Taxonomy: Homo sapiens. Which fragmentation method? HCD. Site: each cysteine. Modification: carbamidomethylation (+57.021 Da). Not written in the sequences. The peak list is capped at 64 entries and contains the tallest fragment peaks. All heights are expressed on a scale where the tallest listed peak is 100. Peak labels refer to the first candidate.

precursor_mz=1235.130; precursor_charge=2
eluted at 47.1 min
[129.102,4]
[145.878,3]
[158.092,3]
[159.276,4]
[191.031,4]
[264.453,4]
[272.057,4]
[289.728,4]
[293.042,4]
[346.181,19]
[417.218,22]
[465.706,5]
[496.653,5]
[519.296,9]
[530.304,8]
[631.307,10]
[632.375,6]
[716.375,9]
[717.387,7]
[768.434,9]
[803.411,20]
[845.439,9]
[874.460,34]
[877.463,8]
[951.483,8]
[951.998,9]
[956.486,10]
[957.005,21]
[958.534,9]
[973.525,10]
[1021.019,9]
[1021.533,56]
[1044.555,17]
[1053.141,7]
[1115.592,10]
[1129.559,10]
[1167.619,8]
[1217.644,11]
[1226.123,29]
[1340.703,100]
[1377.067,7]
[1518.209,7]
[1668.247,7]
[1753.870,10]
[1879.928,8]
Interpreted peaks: y4 (346.181) | y5 +A (417.218) | y6 +L (530.304) | y7 +W (716.375) | y8 +S (803.411) | y9 +A (874.460) | y10 +V (973.525) | y11 +A (1044.555) | y12 +A (1115.592) | y14 +PQ (1340.703) | y20²⁺ (877.463) | y22²⁺ +GT (956.486) | y23²⁺ +E (1021.019) | b13 (1129.559) | b20 (1753.870) | y1-NH3 (158.092) | parent-H2O²⁺ (1226.123)
Candidate sequences:
1. VSLEEGTGGGGGKPQAAVASWLAGGGR | high, 99%
PTMs: none
Calculated mass: 2468.2408 Da
Explained intensity: 57%
From protein: Glucoside xylosyltransferase 1 (GXYLT1, Q4G148)
Protein's organism: Homo sapiens
Measured neutral mass: 2468.245 Da